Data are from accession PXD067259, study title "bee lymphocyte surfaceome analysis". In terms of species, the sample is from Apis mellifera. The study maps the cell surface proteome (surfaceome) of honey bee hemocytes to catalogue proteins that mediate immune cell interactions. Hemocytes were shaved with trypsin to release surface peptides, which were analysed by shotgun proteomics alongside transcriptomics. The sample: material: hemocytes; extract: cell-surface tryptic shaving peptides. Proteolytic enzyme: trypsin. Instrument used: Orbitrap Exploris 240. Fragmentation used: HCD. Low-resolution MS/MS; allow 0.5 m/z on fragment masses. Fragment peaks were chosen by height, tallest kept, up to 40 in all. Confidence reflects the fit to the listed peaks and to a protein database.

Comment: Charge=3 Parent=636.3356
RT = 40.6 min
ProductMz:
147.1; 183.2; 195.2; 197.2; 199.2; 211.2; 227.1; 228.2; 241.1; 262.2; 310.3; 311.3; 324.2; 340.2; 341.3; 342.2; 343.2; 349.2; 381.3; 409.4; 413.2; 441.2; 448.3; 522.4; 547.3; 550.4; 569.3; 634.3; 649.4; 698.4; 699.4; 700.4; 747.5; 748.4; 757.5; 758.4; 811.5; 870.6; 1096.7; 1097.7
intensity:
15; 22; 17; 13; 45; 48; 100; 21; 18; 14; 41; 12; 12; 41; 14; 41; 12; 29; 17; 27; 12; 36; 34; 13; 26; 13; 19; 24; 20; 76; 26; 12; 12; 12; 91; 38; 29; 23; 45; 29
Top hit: GHM(+15.99)VQEIPELPLVVSDK
ID confidence: 98%
Precursor mass error: -1.1 ppm; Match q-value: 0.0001; Taxon: Apis mellifera; Order not shown by the fragments: G1-H2, P8-E9, P11-L12
Ions assigned: 147.1 y1 | 262.2 y2 | 349.2 y3 | 448.3 y4 | 547.3 y5 | 757.5 y7 | 870.6 y8 | 1096.7 y10 | 195.2 b2 | 342.2 b3 | 441.2 b4 | 569.3 b5 | 698.4 b6 | 811.5 b7 | 324.2 b3-H2O | 699.4 b6 isotope | 758.4 y7 isotope | 1097.7 y10 isotope